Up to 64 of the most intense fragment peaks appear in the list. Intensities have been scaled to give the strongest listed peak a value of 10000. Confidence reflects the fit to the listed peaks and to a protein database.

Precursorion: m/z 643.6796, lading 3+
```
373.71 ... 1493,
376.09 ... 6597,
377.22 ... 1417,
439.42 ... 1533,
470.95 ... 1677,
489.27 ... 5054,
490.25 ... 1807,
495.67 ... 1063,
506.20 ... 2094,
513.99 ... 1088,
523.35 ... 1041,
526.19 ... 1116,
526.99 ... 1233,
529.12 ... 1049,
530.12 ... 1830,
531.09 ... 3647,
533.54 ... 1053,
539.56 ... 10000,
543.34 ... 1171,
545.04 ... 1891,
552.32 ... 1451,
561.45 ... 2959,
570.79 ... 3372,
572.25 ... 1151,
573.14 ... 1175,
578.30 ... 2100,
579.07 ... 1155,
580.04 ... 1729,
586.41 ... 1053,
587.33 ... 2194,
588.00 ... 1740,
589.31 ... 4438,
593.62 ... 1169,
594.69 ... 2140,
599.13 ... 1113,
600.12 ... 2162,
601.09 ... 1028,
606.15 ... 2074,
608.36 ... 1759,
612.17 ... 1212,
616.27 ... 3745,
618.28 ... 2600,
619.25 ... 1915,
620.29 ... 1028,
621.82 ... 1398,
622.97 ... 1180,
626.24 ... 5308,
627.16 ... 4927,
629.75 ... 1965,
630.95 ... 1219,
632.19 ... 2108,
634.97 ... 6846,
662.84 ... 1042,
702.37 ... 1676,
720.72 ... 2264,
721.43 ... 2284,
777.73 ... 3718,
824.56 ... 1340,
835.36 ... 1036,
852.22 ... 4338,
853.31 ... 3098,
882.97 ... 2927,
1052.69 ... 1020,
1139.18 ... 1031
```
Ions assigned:
376.09 → y_1
489.27 → y_2
618.28 → y_3
373.71 → y_4(2+)
495.67 → y_6(2+)
539.56 → y_7(2+)
589.31 → y_8(2+)
606.15 → b_5
852.22 → b_7
720.72 → b_12(2+)
777.73 → b_13(2+)
377.22 → y_1 isotope
490.25 → y_2 isotope
Putative peptide: ISFEEFVSLMQELK[TMT6plex], 0.99
Mods: a TMT 6/10/11-plex tag on K14
Monoisotopic mass: 1928.0168 Da
Error: +0.1 ppm
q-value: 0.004
Protein's organism: Mus musculus
Order not fixed by the main ion series: I1-E5, L9-M10

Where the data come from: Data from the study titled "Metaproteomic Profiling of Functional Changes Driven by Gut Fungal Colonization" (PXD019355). Sample from Mus musculus. Experimental condition: material: jejunal tissue. Digestion protease: trypsin. The mass spectrometer used was Orbitrap Fusion Lumos, with CID as the fragmentation method. Fragment tolerance: 0.5 m/z.